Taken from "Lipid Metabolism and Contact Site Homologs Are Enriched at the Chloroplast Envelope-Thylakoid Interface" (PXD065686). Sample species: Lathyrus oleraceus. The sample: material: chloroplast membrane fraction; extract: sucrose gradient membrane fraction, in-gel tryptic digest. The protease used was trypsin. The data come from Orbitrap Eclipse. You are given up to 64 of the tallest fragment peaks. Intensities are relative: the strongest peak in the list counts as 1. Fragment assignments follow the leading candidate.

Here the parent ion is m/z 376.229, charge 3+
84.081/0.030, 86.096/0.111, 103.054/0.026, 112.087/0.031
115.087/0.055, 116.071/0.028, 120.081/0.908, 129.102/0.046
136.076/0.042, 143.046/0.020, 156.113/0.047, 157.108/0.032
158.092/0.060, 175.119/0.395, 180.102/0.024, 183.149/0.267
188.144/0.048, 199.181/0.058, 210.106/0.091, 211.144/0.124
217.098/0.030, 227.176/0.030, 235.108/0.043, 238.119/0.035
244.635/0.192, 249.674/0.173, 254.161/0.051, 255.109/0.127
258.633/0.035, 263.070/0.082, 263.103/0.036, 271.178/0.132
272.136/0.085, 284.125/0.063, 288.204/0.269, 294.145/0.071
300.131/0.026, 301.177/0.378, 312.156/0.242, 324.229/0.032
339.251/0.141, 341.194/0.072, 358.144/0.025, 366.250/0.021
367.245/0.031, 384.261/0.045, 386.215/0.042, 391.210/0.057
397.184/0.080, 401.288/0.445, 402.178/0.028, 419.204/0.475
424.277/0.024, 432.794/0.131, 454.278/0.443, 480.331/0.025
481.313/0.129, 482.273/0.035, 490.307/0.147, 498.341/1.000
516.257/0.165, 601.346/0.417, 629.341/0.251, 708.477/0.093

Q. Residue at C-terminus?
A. Arginine, written R.

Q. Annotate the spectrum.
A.
imm. L/I: 86.096
imm. R-NH3: 112.087
imm. F: 120.081
y1-H2O: 157.108
y1-NH3: 158.092
y1: 175.119
internal PI-CO: 183.149
internal LL-CO: 199.181
b3++: 210.106
internal PI: 211.144
internal LL: 227.176
a2: 235.108
y4++: 249.674
internal RP: 254.161
b4++: 258.633
b2: 263.103
y2-NH3: 271.178
internal DR: 272.136
y2: 288.204
internal IPL: 324.229
internal RPI: 367.245
y3-NH3: 384.261
a3: 391.210
y3: 401.288
b3-NH3: 402.178
b3: 419.204
y7-NH3++: 424.277
y7++: 432.794
y4-H2O: 480.331
y4-NH3: 481.313
internal DRPI: 482.273
y8++: 490.307
y4: 498.341
b4: 516.257
a5: 601.346
b5: 629.341
y6: 708.477

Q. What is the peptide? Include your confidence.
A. {"FDRPIPLLR": "99%"}

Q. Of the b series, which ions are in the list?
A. b2, b3, b4 and b5.

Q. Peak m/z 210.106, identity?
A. That's b3++ at m/z 210.106, in other words the first 3 residues (FDR), charge 2+.

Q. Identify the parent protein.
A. Uncharacterized protein (KIW84_032157, A0A9D4XUD1, Pisum sativum), residues 25 to 33.

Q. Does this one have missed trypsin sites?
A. It has none.